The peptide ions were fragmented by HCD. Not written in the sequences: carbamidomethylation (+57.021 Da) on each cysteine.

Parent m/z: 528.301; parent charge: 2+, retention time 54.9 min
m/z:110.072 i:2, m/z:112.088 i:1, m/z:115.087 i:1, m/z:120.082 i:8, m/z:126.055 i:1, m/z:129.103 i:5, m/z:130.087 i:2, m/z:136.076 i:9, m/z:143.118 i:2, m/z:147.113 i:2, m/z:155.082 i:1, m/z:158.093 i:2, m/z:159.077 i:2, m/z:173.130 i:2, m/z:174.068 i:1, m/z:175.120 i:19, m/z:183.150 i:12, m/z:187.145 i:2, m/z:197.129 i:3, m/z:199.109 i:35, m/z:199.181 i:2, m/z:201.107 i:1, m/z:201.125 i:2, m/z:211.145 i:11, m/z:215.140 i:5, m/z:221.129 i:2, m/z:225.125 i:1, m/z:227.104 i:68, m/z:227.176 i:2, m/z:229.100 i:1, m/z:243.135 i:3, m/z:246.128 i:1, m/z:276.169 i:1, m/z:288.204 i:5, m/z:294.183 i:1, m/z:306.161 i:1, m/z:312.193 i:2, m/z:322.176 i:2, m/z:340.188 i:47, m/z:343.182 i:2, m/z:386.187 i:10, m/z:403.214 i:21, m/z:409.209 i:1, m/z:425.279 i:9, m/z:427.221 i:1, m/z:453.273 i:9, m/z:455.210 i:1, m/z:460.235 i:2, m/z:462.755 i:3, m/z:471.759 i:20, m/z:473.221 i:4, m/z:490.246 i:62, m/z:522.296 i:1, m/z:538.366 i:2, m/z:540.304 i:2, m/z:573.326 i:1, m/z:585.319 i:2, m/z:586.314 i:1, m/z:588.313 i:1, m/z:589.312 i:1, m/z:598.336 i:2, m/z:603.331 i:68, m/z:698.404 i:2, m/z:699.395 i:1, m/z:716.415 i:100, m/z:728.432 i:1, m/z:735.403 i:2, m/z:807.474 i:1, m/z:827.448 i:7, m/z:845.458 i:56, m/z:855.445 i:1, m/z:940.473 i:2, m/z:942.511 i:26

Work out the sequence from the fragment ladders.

For the precursor at m/z 528.301 in charge state 2+, the neutral mass is 1054.587 Da.

The y series is read from the C-terminus and starts from water plus a proton (19.018):
y1 175.120: +156.102 = R
y2 306.161: +131.041 = M
y3 403.214: +97.053 = P
y4 490.246: +87.032 = S
y5 603.331: +113.085 = L/I
y6 716.415: +113.084 = L/I
y7 845.458: +129.043 = E
y8 942.511: +97.053 = P
Last y ion to whole peptide (MH+): 113.08 = L/I

b series, reading in from the N-terminus, initial value a proton (1.007):
b2 211.145: +210.138 = a gap (could be L/I + P, in either order)
b3 340.188: +129.043 = E
b4 453.273: +113.085 = L/I

The match is the peptide IPELLSPMR. Its calculated mass is 1054.585 Da. The ladders do not distinguish L from I.

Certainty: almost certain, 99%
Marked peaks: 112.088 [imm. R-NH3], 158.093 [y1-NH3], 173.130 [internal LS-CO], 175.120 [y1], 183.150 [a2], 199.109 [internal PE-CO], 199.181 [internal LL-CO], 201.107 [internal PM-CO], 201.125 [internal LS], 211.145 [b2], 215.140 [internal EL-CO], 225.125 [internal EL-H2O], 227.104 [internal PE], 227.176 [internal LL], 229.100 [internal PM], 243.135 [internal EL], 306.161 [y2], 312.193 [a3], 322.176 [b3-H2O], 340.188 [b3], 386.187 [y3-NH3], 403.214 [y3], 425.279 [a4], 453.273 [b4], 462.755 [y8-H2O++], 471.759 [y8++], 473.221 [y4-NH3], 490.246 [y4], 540.304 [internal PELLS], 585.319 [y5-H2O], 603.331 [y5], 698.404 [y6-H2O], 699.395 [y6-NH3], 716.415 [y6], 827.448 [y7-H2O], 845.458 [y7], 942.511 [y8]